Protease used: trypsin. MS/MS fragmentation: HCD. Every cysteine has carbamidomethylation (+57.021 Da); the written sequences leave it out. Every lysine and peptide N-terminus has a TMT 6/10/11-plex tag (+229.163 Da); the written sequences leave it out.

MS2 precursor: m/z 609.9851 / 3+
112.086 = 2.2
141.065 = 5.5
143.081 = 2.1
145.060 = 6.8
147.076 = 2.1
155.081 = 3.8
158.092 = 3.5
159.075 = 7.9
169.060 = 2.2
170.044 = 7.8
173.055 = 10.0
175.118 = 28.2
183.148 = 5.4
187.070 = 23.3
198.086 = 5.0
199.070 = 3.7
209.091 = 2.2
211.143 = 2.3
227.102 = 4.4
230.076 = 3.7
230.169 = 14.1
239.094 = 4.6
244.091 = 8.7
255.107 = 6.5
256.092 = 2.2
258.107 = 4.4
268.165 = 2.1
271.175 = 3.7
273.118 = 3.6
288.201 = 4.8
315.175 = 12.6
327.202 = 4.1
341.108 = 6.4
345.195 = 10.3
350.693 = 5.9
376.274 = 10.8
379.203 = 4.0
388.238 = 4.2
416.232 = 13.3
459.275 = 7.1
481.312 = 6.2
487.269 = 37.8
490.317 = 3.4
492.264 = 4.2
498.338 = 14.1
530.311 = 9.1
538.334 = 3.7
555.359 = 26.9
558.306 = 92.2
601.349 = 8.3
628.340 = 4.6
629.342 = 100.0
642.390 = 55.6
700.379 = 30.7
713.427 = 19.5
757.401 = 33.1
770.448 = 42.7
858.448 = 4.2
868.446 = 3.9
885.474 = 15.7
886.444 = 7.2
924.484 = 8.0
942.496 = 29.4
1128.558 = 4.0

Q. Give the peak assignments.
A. 112.086: Imm-R-NH3, 141.065: internal-AS-H2O, 143.081: internal-AA, 145.060: internal-SG, 155.081: internal-GP, 158.092: y1-NH3, 159.075: internal-AS, 169.060: internal-GE-H2O, 173.055: internal-GN[+0.9840], 175.118: y1, 183.148: internal-PL-CO, 187.070: internal-GE, 211.143: internal-PL, 230.076: internal-GN[+0.9840]G, 230.169: tag ion, 244.091: internal-GEG, 258.107: internal-AGE, 268.165: internal-GPL, 271.175: y2-NH3, 273.118: internal-GASG, 288.201: y2, 345.195: b1, 388.238: a2, 416.232: b2, 459.275: a3, 481.312: y4-NH3, 487.269: b3, 498.338: y4, 530.311: a4, 538.334: y5-NH3, 555.359: y5, 558.306: b4, 601.349: a5, 629.342: b5, 642.390: y6, 700.379: b6, 713.427: y7, 757.401: b7, 770.448: y8, 858.448: a8, 885.474: y9, 886.444: b8, 924.484: y10-H2O, 942.496: y10, 1128.558: y12

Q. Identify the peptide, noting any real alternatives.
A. DAAAAAGEGN[+0.9840]GASGPLLR (confidence 99%)

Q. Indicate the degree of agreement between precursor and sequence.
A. The calculated m/z equals 609.9848; accordingly, the error equals +0.5 ppm.

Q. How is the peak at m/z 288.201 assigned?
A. The peak at m/z 288.201 is y2: the last 2 residues (LR), charge 1+.

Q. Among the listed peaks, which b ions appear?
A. b1, b2, b3, b4, b5, b6, b7 and b8.